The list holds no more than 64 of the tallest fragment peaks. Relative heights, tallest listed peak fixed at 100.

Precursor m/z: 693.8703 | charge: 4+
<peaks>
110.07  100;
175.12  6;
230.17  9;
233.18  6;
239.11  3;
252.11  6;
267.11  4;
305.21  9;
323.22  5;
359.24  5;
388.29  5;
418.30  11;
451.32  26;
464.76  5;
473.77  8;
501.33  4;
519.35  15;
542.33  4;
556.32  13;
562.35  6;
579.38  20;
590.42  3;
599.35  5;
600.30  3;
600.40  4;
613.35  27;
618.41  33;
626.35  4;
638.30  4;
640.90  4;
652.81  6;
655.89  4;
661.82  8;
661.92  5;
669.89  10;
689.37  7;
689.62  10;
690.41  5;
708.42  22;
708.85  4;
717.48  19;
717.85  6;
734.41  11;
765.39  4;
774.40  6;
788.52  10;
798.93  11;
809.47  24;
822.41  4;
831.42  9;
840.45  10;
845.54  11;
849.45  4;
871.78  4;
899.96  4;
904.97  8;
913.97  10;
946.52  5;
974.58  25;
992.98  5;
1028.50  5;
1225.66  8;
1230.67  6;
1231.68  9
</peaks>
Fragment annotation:
451.32: y1
579.38: y2
708.42: y3
809.47: y4
946.52: y5
473.77: y5(2+)
717.85: y9(2+)
774.40: y10(2+)
831.42: y11(2+)
600.30: y12(3+)
992.98: y14(2+)
1028.50: y15(2+)
418.30: b1
519.35: b2
618.41: b3
717.48: b4
788.52: b5
845.54: b6
974.58: b7
556.32: b8(2+)
613.35: b9(2+)
669.89: b10(2+)
734.41: b11(2+)
798.93: b12(2+)
849.45: b13(2+)
913.97: b14(2+)
562.35: y2-NH3
690.41: y3-H2O
464.76: y5-H2O(2+)
708.85: y9-H2O(2+)
765.39: y10-H2O(2+)
822.41: y11-H2O(2+)
501.33: b2-H2O
600.40: b3-H2O
840.45: b13-H2O(2+)
904.97: b14-H2O(2+)
590.42: a3
689.37: precursor-H2O(4+)
689.62: precursor-NH3(4+)
239.11: int(HT)
252.11: int(HN)
267.11: int(EH)
110.07: imm(H)
305.21: whole tag
Rank 1: (+304.21)-ITVVAGEHNIEETEHTEQK(+304.21) - 99%
PTMs: a TMTpro tag on the N-terminus and a TMTpro tag on K19
Error: -2.4 ppm
Bonds covered: 18 of 18
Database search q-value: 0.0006
From protein: Coagulation factor IX (F9, P00740)
Precursor neutral mass: 2771.452 Da

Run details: The sample was taken from Homo sapiens. Digestion enzyme: trypsin. The instrument was Orbitrap Exploris 480, and the fragmentation method was HCD.